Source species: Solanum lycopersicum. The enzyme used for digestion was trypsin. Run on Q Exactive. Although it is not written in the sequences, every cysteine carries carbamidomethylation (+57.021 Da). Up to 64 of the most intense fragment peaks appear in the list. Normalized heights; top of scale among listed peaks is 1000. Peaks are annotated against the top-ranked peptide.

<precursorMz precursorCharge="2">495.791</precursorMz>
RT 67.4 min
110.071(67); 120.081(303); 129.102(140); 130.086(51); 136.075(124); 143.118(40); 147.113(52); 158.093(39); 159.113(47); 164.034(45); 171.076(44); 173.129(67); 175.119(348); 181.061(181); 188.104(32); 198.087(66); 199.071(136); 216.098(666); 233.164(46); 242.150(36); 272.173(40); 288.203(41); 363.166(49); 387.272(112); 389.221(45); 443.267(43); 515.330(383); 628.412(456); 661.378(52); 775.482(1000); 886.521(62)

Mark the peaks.
175.119 (y1 +R) | 288.203 (y2 +L) | 387.272 (y3 +V) | 515.330 (y4 +Q) | 628.412 (y5 +L) | 775.482 (y6 +F) | 216.098 (b2 +SQ) | 363.166 (b3 +F) | 158.093 (y1-NH3) | 886.521 (y7-NH3) | 198.087 (b2-H2O) | 199.071 (b2-NH3) | 188.104 (a2) | 242.150 (int LQ) | 389.221 (int QFL) | 120.081 (imm F)

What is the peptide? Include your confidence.
SQFLQVLR (high)